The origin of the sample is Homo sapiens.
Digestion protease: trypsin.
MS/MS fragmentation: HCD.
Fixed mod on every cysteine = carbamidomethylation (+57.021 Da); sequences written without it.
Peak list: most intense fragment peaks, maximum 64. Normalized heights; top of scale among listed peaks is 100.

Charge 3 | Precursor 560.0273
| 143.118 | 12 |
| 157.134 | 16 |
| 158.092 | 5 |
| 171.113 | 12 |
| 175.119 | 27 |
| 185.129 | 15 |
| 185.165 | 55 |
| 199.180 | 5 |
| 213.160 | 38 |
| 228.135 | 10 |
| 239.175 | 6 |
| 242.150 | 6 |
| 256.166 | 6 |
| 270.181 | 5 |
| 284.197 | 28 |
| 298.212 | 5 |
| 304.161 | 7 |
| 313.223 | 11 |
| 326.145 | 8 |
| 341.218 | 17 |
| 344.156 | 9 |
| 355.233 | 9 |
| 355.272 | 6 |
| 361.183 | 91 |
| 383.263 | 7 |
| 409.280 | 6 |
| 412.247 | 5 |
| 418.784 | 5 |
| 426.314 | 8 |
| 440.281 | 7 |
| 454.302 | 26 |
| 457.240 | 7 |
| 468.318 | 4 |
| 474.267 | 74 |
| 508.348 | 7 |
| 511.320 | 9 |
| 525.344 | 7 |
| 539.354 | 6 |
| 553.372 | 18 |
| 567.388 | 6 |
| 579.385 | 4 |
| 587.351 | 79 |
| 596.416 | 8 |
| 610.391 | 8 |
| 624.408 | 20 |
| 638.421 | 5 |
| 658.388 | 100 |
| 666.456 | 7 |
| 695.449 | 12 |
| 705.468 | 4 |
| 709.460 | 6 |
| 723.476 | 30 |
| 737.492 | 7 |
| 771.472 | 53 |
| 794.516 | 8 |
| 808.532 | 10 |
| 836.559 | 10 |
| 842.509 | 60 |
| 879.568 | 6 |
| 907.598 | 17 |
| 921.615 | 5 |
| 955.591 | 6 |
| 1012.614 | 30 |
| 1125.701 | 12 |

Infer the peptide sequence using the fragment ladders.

Precursor: m/z 560.0273; charge: 3+; neutral mass: 1677.060 Da.

y series, C-terminal residue first, counted from water plus a proton (19.018):
y1 175.119: +156.101 = R
y2 304.161: +129.042 = E
y3 361.183: +57.022 = G
y4 474.267: +113.084 = L/I
y5 587.351: +113.084 = L/I
y6 658.388: +71.037 = A
y7 771.472: +113.084 = L/I
y8 842.509: +71.037 = A
y9 955.591: +113.082 = L/I
y10 1012.614: +57.023 = G
y11 1125.701: +113.087 = L/I
MH+ exceeds the last y ion by 552.37, corresponding to an unassigned stretch

In the b series, reading runs from the N-terminus and begins at a proton (1.007):
b2 213.160: +212.153 = tentatively L/I + V, order unknown
b3 284.197: +71.037 = A
b4 383.263: +99.066 = V
b6 553.372: +170.109 = tentatively A + V, or G + L/I, order unknown
b7 666.456: +113.084 = L/I
b8 723.476: +57.020 = G
b9 836.559: +113.083 = L/I
b10 907.598: +71.039 = A

So far the sequence reads <gap 212.153>AV<gap 170.109>LGLALALLGER, with masses in place of the unread parts. L stands for leucine or isoleucine, which have the same mass.

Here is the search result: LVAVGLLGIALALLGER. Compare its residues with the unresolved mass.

Gap 212.153 -> LV (212.152)
Gap 170.109 -> GL (170.106)
Its calculated mass is 1677.055 Da, and the precursor gives 1677.060.

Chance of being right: 99%
Peak identities: 143.118 (int VA-CO) | 157.134 (int IA-CO) | 158.092 (y1-NH3+) | 171.113 (int VA) | 175.119 (y1+) | 185.129 (int IA) | 185.165 (a2+) | 213.160 (b2+) | 228.135 (int AVG) | 242.150 (int GIA) | 256.166 (int ALA) | 270.181 (int VAV) | 284.197 (b3+) | 298.212 (int IAL) | 304.161 (y2+) | 341.218 (int AVGL) | 344.156 (y3-NH3+) | 355.233 (int LGIA) | 355.272 (a4+) | 361.183 (y3+) | 383.263 (b4+) | 457.240 (y4-NH3+) | 474.267 (y4+) | 553.372 (b6+) | 587.351 (y5+) | 658.388 (y6+) | 666.456 (b7+) | 705.468 (b8-H2O+) | 723.476 (b8+) | 771.472 (y7+) | 836.559 (b9+) | 842.509 (y8+) | 907.598 (b10+) | 955.591 (y9+) | 1012.614 (y10+) | 1125.701 (y11+)